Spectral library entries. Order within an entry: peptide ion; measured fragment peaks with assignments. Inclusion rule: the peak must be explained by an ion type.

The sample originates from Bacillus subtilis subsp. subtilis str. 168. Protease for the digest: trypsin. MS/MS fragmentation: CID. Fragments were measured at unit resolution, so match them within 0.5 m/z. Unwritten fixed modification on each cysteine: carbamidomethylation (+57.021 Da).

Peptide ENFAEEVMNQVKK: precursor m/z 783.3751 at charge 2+
373.10 : 11.7 b3-18
391.26 : 4.3 b3
444.27 : 7.8 b4-18
485.31 : 4.2 y4-17
502.29 : 4.4 y4
573.24 : 5.8 b5-18
591.41 : 4.4 b5
616.45 : 17.8 y5
617.38 : 4.7 y5 13C
661.83 : 15.4 y11^2
719.02 : 11.9 y12^2
720.26 : 4.2 b6
730.44 : 4.6 y6-17
747.44 : 36.8 y6
748.41 : 9.6 y6 13C
774.48 : 100.0 p-18^2
802.40 : 6.7 b7-17
846.50 : 24.8 y7
847.50 : 8.5 y7 13C
957.58 : 6.9 y8-18
975.55 : 29.7 y8
976.53 : 11.0 y8 13C
1104.58 : 23.9 y9
1105.66 : 8.0 y9 13C
1175.75 : 14.1 y10
1176.74 : 6.6 y10 13C
1273.62 : 4.5 b11-18
1291.70 : 6.5 b11
1322.74 : 3.6 y11
Posterior probability: 90%

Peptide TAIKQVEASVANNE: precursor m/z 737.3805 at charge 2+
262.14 : 9.4 y2
359.21 : 11.4 y3-17
376.23 : 14.3 y3
447.14 : 44.2 y4
542.43 : 9.6 b5
546.34 : 19.6 y5
633.36 : 50.4 y6
641.45 : 45.5 b6
651.61 : 27.0 y12^2
663.92 : 34.4 b13^2
704.42 : 36.3 y7
728.75 : 26.7 p-18^2
770.58 : 61.8 b7
771.57 : 9.0 b7 13C
833.55 : 32.8 y8
834.54 : 11.0 y8 13C
841.56 : 74.5 b8
842.60 : 22.2 b8 13C
928.68 : 46.9 b9
929.70 : 9.5 b9 13C
932.61 : 7.3 y9
1027.68 : 100.0 b10
1028.66 : 42.0 b10 13C
1060.61 : 10.9 y10
1098.70 : 50.6 b11
1099.77 : 19.5 b11 13C
1188.71 : 12.1 y11
1212.88 : 21.2 b12
Posterior probability: 99%